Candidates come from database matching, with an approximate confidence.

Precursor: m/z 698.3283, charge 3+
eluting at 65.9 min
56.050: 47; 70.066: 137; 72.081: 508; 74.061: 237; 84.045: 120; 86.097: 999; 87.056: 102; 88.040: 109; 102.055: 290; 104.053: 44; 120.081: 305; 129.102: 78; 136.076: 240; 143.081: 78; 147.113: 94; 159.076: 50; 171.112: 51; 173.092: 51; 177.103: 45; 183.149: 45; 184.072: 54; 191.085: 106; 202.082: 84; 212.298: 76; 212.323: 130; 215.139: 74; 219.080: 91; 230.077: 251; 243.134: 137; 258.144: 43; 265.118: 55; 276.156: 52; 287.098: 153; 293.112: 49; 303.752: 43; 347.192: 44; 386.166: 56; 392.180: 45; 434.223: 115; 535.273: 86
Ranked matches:
1) NDGVEYVLEATGFYTSAEK (90%)
Mass error: -0.3 ppm; Bond coverage: 8 of 18; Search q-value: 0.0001; Protein match: Glyceraldehyde-3-phosphate dehydrogenase (gapA1, A0A3F3H9C5); Location: 92-110; Species: Fructobacillus tropaeoli; Order not fixed by the main ion series: N1-D2, E5-Y14
Peak labels: 72.08 is immonium V | 74.06 is y1++ | 84.05 is immonium E-H2O | 86.10 is immonium L/I | 87.06 is a1+ | 88.04 is immonium D | 102.06 is immonium E | 120.08 is immonium F | 129.10 is y1-H2O+ | 136.08 is immonium Y | 147.11 is y1+ | 159.08 is int. TG | 173.09 is int. AT | 202.08 is a2+ | 215.14 is int. LE-CO | 230.08 is b2+ | 243.13 is int. LE | 258.14 is y2-H2O+ | 265.12 is int. YT | 276.16 is y2+ | 287.10 is b3+ | 293.11 is int. EY | 347.19 is y3+ | 386.17 is b4+ | 392.18 is int. VEY | 434.22 is y4+ | 535.27 is y5+

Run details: Sample from Fructobacillus tropaeoli. Sample conditions: strain: CRL 2034; material: cell-free extract; medium: MRSf; time: 24 h growth; extract: size-exclusion chromatography selenium peak fraction, trypsin digest. The peptides come from proteins digested with trypsin. MS/MS on Q Exactive HF, fragmentation by HCD.